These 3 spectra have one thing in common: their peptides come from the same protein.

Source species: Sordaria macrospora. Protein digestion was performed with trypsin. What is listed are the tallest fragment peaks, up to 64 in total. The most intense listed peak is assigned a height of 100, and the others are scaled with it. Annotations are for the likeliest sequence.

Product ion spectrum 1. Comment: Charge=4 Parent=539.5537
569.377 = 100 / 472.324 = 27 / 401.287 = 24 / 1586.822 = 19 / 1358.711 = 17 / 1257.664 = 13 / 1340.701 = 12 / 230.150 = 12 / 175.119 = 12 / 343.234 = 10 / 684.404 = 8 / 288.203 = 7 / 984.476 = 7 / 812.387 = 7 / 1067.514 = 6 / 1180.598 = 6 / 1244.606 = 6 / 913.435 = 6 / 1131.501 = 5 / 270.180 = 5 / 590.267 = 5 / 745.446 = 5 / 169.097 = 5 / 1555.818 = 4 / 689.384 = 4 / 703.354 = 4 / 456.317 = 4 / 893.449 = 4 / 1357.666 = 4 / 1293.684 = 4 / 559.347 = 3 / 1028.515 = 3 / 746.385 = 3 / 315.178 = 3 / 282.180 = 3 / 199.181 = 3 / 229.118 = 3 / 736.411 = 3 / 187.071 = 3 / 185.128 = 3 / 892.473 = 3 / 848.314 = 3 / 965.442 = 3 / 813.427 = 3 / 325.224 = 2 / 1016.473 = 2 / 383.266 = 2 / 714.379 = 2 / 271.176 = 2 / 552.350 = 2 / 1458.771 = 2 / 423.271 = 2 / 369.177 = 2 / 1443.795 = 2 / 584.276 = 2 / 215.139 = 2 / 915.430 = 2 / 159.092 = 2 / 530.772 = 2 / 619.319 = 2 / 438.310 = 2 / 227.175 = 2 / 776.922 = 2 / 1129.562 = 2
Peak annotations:
169.10: int(PA)
175.12: y1
185.13: int(AL)
199.18: int(II-CO)
215.14: int(TL)
227.18: int(II)
229.12: int(LD)
230.15: b2
271.18: y2-NH3
282.18: int(PAL)
288.20: y2
325.22: b3-H2O
343.23: b3
401.29: y3
438.31: b4-H2O
456.32: b4
472.32: y4
552.35: y5-NH3
569.38: y5
684.40: y6
776.92: y14++
1257.66: b11
1340.70: b12-H2O
1358.71: b12
1586.82: b14
Candidate: TKIIM(ox)ATNRPDTLDPALLR [99%]

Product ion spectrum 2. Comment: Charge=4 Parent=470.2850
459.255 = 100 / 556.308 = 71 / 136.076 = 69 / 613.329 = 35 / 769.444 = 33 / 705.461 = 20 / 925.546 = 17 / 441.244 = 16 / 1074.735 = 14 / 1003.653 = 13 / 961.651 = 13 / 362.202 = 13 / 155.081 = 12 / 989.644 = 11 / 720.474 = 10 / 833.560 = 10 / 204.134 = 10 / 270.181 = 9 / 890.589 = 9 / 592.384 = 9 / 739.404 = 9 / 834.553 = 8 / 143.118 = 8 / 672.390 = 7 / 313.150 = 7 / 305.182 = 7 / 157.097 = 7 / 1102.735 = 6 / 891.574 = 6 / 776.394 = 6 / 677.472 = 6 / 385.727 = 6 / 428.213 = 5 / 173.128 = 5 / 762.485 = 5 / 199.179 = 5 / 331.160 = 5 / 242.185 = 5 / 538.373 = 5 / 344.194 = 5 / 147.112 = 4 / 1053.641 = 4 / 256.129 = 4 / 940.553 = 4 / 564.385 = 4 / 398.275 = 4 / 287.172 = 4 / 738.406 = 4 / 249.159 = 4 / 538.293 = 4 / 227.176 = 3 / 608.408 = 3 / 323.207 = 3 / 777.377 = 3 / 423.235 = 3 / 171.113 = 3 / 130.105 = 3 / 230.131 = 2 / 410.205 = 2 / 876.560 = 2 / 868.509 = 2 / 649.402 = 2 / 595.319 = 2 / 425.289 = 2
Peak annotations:
136.08: immonium Y
143.12: int(GI-CO)
147.11: y1
155.08: int(GP)
157.10: b2
171.11: int(GI)
199.18: int(LL-CO)
204.13: y2
227.18: int(LL)
230.13: y5++
242.19: a3
256.13: int(PGT)
270.18: b3
287.17: y3-H2O
305.18: y3
313.15: int(PGTG)
323.21: int(KPP)
344.19: y4-H2O
362.20: y4
398.28: b4
410.21: int(PPGTG)
441.24: y5-H2O
459.26: y5
538.29: y6-H2O
556.31: y6
564.39: a6
592.38: b6
595.32: y7-H2O
608.41: int(PKGVLL)
613.33: y7
720.47: b7
776.39: y8
876.56: b9
961.65: a10
989.64: b10
1074.74: a11
1102.74: b11
Candidate: VGIKPPKGVLLYGPPGTGK [99%]

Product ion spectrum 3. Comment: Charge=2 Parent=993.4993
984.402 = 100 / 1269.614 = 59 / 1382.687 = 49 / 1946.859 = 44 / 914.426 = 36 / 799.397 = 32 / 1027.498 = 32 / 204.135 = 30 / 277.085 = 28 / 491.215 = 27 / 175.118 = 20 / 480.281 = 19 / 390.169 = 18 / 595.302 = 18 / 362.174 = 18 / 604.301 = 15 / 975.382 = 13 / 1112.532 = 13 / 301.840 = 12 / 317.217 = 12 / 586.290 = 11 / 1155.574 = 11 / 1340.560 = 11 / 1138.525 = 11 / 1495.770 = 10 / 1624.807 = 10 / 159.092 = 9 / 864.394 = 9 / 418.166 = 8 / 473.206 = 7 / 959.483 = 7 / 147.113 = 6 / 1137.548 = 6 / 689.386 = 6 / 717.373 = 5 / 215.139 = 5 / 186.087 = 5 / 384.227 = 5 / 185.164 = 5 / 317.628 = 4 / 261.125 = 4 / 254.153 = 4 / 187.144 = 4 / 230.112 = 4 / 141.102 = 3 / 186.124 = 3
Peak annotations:
147.11: y1
186.12: y2-H2O
187.14: a2
204.14: y2
215.14: b2
261.13: int(LM(ox))
277.09: int(M(ox)E)
317.22: y3
362.17: b3
390.17: int(LM(ox)E)
473.21: b4-H2O
480.28: y4
491.22: b4
586.29: b5-H2O
595.30: y5
604.30: b5
689.39: a6
717.37: b6
799.40: y7
914.43: y8
959.48: b8
1027.50: y9
1137.55: y10-H2O
1138.53: y10-NH3
1155.57: y10
1269.61: y11
1382.69: y12
1495.77: y13
1624.81: y14
Candidate: TLM(ox)ELLNQLDGFDYLGK [99%]

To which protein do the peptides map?
AAA+ ATPase domain-containing protein (SMACR_00315, A0A8S9A1C7).

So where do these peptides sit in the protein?
VGIKPPKGVLLYGPPGTGK (163-181), TLMELLNQLDGFDYLGK (257-273), TKIIMATNRPDTLDPALLR (274-292).

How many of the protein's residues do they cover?
Of the 390 residues in the protein, the peptides cover 55, or 14%.